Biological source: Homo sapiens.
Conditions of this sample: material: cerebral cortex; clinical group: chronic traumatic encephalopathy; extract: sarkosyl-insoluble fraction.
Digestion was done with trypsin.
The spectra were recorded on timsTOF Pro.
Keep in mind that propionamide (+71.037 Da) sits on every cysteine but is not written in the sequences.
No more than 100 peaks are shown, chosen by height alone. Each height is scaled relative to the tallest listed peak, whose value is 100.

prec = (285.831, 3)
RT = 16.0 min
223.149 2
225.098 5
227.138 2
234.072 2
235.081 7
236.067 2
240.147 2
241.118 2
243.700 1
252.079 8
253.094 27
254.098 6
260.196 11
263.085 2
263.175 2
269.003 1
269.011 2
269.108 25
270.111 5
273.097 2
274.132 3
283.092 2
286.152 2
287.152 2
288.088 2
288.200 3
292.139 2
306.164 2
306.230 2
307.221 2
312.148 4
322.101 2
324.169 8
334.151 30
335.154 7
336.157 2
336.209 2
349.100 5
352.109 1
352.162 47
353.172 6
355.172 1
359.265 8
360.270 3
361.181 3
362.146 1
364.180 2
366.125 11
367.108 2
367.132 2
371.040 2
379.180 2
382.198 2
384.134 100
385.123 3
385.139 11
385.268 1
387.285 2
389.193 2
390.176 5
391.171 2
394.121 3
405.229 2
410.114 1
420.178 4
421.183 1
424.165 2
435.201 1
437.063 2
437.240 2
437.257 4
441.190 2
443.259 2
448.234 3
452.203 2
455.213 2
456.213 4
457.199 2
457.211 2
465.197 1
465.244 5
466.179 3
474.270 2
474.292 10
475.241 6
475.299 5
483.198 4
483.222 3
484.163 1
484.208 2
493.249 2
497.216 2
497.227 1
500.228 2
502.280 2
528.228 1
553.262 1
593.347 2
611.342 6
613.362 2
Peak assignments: y2 +IK (260.196), y3 +V (359.265), y4 +D (474.292), b4 (497.216), b3-H2O (364.180), y3 13C (360.270), y4 13C (475.299)
Candidate sequences:
1. IMHDVIK	probable
Modifications: none; Elemental formula: C38H66N10O10S; Calculated monoisotopic mass: 854.4684 Da; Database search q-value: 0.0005; From protein: Syntaxin-binding protein 1 (STXBP1, P61764); Order not fixed by the main ion series: I1-H3, I6-K7